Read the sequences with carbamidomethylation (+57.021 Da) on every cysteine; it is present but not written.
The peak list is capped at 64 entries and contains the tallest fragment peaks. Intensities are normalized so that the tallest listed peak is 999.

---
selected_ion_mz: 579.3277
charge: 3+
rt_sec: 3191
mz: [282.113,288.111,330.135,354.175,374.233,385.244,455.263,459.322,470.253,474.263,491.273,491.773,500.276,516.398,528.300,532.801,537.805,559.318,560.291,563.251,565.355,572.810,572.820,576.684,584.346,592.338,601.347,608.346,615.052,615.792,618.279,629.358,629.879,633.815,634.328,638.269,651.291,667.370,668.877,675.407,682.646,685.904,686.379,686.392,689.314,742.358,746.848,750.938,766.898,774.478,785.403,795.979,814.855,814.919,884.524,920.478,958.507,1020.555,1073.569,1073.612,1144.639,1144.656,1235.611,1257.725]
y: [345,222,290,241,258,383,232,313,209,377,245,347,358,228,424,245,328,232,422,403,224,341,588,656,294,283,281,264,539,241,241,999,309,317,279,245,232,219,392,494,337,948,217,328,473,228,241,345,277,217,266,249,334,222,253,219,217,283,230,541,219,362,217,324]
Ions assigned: 629.358 y12++ | 685.904 y13++ | 572.820 y11++ | 1073.612 y10+ | 675.407 y6+ | 528.300 y10-H2O++ | 500.276 y9-NH3++ | 750.938 y14-NH3++ | 1257.725 y12+ | 459.322 y4+ | 592.338 b5+ | 884.524 y8-H2O+ | 1144.639 y11+ | 774.478 y7+
Peptide candidates:
#1 FAFILAGNQVTDALKK (good)
Modified residues: none | Molecular formula: C81H130N20O22 | Precursor error: -3.2 ppm | Bond coverage: 7 of 15 | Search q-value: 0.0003 | Source protein: Roadblock/LAMTOR2 domain-containing protein (NEF87_004479, A0ABY6I0G4) | Residues: 121-136 | Taxon: Candidatus Lokiarchaeum | Neutral mass: 1734.961 Da

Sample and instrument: The sample analysed here came from Candidatus Lokiarchaeum ossiferum. Sample conditions: material: formaldehyde-crosslinked cell lysate; treatment: anti-Lokiactin antibody pull-down; extract: immunoprecipitation, on-bead digest. The protein sample was treated with trypsin for digestion. The experiment used timsTOF HT as its mass spectrometer.